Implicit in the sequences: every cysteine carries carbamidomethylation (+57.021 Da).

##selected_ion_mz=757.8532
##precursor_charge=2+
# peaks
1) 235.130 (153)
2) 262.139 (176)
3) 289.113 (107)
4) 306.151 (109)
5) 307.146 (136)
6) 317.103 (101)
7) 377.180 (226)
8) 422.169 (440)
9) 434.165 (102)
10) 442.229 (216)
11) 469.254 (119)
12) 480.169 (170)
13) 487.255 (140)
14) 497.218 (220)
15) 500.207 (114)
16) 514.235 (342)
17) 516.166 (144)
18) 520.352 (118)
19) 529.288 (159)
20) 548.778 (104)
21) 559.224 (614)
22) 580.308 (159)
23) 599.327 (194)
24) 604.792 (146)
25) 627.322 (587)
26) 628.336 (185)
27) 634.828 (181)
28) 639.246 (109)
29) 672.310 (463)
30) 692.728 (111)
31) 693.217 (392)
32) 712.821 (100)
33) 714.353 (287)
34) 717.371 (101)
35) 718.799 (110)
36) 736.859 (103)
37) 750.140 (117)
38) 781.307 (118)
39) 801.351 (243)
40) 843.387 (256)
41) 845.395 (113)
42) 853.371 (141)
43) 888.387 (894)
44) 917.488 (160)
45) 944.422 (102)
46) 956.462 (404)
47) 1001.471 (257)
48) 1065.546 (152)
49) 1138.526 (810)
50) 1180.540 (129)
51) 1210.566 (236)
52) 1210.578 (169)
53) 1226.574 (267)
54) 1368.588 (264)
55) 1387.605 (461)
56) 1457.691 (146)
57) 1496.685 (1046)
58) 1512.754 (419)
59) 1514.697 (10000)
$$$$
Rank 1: GTFAHLSELHCDK
Confidence in the match: 0.99
Alternatives: none found
Modifications: only the fixed ones; Chemical formula: C65H99N19O21S; Calculated monoisotopic mass: 1513.6984 Da; Precursor error: -4.3 ppm; Backbone bonds with an ion: 11 of 12; Stretches of unproven order: T2-F3
Ion assignments: y2 = 262.139, y3 = 422.169, y4 = 559.224, y5 = 672.310, y6 = 801.351, y7 = 888.387, y8 = 1001.471, y9 = 1138.526, y12 = 1457.691, b3 = 306.151, b4 = 377.180, b5 = 514.235, b6 = 627.322, b7 = 714.353, b8 = 843.387, b12 = 1368.588, a6 = 599.327, prec = 1514.697, internal FAHL = 469.254

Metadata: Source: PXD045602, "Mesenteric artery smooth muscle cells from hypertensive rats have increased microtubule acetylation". Species of origin: Rattus norvegicus. The protein sample was treated with trypsin for digestion. Mass spectrometer used: timsTOF Pro. The software merged each recognised isotope cluster into one peak at charge 1.